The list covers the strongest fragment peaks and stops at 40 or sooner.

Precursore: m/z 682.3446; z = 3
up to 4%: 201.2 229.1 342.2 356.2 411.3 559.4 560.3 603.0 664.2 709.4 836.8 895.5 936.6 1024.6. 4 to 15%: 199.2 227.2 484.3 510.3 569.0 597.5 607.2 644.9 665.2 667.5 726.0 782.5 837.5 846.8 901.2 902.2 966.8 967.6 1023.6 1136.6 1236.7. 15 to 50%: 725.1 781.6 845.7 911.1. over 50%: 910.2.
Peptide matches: {"ILEQIDENWSKED(cam)LQK": "45%", "ILEQIDENWSKE(cam)DLQK": "15%", "ILEQIDE(cam)NWSKEDLQK": "5%", "other": "35%"}
Precursor neutral mass: 2044.012 Da
Ion assignments, assuming the first: 199.2 a2+; 227.2 b2+; 356.2 b3+; 484.3 b4+; 560.3 y4+; 597.5 b5+; 603.0 y9++; 607.2 y14+++; 644.9 y15+++; 667.5 y10++; 725.1 y11++; 781.6 y12++; 845.7 y13++; 901.2 y14-H2O++; 910.2 y14++; 966.8 y15++

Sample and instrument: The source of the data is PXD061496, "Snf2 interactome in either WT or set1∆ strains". Sample species: Saccharomyces cerevisiae. Enzyme: trypsin. Spectrometer: Orbitrap Fusion. Fragment m/z values are accurate only to about 0.5.